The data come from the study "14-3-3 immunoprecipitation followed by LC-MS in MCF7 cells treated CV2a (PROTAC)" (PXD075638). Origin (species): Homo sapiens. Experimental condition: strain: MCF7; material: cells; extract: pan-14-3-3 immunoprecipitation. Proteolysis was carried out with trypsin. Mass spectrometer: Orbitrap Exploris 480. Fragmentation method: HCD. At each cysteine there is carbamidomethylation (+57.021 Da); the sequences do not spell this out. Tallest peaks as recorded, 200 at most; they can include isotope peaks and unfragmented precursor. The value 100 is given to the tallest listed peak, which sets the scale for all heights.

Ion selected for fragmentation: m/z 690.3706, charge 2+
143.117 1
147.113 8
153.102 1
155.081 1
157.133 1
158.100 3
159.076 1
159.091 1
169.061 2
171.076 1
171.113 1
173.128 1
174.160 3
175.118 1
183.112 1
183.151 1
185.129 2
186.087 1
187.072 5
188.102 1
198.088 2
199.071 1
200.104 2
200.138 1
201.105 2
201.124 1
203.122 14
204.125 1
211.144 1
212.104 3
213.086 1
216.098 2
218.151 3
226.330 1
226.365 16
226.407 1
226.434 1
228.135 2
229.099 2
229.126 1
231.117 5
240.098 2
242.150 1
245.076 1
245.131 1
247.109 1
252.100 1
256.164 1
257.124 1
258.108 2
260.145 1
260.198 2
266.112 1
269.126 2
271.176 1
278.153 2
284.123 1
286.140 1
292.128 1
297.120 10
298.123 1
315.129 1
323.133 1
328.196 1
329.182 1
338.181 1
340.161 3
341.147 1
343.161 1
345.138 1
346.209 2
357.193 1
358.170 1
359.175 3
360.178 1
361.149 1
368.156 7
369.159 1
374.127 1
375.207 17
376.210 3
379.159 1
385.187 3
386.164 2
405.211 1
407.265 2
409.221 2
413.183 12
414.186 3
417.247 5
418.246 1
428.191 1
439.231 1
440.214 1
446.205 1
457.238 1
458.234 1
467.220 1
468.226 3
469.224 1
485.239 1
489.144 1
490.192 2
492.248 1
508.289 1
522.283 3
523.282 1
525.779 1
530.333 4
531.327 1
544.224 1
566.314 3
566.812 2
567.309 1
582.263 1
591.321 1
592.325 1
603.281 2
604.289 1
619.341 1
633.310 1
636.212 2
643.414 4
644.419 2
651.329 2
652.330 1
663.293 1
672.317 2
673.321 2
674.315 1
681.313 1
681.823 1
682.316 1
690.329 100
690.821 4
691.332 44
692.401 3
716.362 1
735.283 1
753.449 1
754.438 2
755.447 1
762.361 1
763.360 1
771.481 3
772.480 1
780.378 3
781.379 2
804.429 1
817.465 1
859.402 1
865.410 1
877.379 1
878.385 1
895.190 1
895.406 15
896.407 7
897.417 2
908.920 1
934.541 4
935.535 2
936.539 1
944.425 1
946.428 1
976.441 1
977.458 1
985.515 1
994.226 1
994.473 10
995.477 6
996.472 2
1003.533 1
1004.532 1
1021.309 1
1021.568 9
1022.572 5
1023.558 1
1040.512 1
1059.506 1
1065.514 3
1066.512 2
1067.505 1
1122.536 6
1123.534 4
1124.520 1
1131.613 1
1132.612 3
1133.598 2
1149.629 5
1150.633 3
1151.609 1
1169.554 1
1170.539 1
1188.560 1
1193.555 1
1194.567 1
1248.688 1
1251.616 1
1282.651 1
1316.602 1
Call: MVQSYQLLAQAK
Match probability: 0.99
Alternative assignments: none in contention
Elemental formula: C61H102N16O18S
Monoisotopic mass: 1378.7279 Da
Matched intensity: 19%
Cleavages seen: 11 of 11
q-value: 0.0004
Protein match: Protein furry homolog-like (FRYL, O94915)
Protein positions: 2992-3003
Stretches of unproven order: none
Fragment ions: 203.122 -> a2 | 1021.568 -> y9 | 147.113 -> y1 | 1022.572 -> y9+i | 417.247 -> y4 | 231.117 -> b2 | 1149.629 -> y10 | 934.541 -> y8 | 530.333 -> y5 | 643.414 -> y6 | 1150.633 -> y10+i | 1132.612 -> y10-NH3 | 771.481 -> y7 | 218.151 -> y2 | 359.175 -> b3 | 566.314 -> y10-H2O^2 | 566.812 -> y10-H2O^2+i | 346.209 -> y3 | 754.438 -> y7-NH3 | 644.419 -> y6+i | 329.182 -> y3-NH3 | 379.159 -> internal QSY | 204.125 -> a2+i | 328.196 -> y3-H2O | 755.447 -> y7-NH3+i | 1004.532 -> y9-NH3 | 492.248 -> internal SYQL | 772.480 -> y7+i | 567.309 -> y10-H2O^2+2i | 1131.613 -> y10-H2O | 428.191 -> b4-H2O | 446.205 -> b4 | 1248.688 -> y11 | 361.149 -> internal QSY-H2O | 360.178 -> b3+i | 201.124 -> y2-NH3 | 200.138 -> y2-H2O